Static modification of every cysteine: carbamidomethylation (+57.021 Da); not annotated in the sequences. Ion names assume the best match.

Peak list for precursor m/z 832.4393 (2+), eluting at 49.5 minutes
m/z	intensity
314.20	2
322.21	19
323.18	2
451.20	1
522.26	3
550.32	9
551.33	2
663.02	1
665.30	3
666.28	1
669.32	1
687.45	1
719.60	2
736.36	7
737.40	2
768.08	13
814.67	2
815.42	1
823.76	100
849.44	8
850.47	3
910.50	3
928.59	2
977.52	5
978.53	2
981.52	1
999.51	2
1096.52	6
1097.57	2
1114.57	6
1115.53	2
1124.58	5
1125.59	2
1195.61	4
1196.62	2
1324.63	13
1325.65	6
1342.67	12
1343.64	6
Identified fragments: precursor-H2O++ = 823.76, y2+ = 322.21, y13++ = 768.08, y11+ = 1324.63, b12+ = 1342.67, y4+ = 550.32, y7+ = 849.44, y6+ = 736.36, b12+ isotope = 1343.64, b10-H2O+ = 1096.52, b10+ = 1114.57, y8+ = 977.52, y9+ = 1124.58, y10+ = 1195.61, b5-H2O+ = 522.26, y5+ = 665.30, b8-H2O+ = 910.50, y7+ isotope = 850.47, y12++ = 719.60, b10+ isotope = 1115.53, y9+ isotope = 1125.59, b8+ = 928.59, y8+ isotope = 978.53, b9+ = 999.51, y10+ isotope = 1196.62, y4+ isotope = 551.33, y6+ isotope = 737.40, b6-H2O+ = 669.32, b4-H2O+ = 451.20, b7+ = 815.42, y5+ isotope = 666.28, b9-H2O+ = 981.52
ID: EPLEAFKLADLDFR
Estimated confidence: 0.99
Modifications: none
Formula: C77H118N18O23
Matched intensity: 94%
Bonds covered: 11 of 13
Precursor neutral mass: 1662.864 Da

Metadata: Note that the data were acquired on Orbitrap Fusion ETD with CID fragmentation. The fragment scans are low resolution (about ±0.5 m/z). Origin: chemical peptide synthesis.